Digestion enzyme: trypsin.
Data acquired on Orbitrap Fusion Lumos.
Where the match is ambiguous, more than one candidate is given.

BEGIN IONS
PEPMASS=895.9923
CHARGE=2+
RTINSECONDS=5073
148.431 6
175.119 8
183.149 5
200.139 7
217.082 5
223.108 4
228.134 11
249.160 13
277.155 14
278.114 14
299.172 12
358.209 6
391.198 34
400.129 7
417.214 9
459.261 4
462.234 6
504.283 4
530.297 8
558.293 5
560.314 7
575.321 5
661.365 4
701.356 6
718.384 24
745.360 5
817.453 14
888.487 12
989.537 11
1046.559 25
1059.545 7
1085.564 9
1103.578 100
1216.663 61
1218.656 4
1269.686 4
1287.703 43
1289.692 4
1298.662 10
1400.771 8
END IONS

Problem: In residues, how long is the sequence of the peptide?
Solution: A total of 18 residues.

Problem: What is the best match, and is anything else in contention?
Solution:
1. LYNLALGGTAVGTGLNTR (very strong)

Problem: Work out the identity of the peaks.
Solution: y1 +R at 175.119 | y5 at 560.314 | y6 +T at 661.365 | y7 +G at 718.384 | y8 +V at 817.453 | y9 +A at 888.487 | y10 +T at 989.537 | y11 +G at 1046.559 | y12 +G at 1103.578 | y13 +L at 1216.663 | y14 +A at 1287.703 | b2 +LY at 277.155 | b3 +N at 391.198 | b4 +L at 504.283 | b5 +A at 575.321 | y7-NH3 at 701.356 | y12-H2O at 1085.564 | y14-H2O at 1269.686 | b5-NH3 at 558.293 | a2 at 249.160 | internal-NL-CO at 200.139 | internal-NL at 228.134 | internal-YN at 278.114 | internal-NLA at 299.172 | internal-YNLA at 462.234

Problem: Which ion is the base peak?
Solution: The peak at m/z 1103.578 is y12: the last 12 residues (GGTAVGTGLNTR), charge 1+.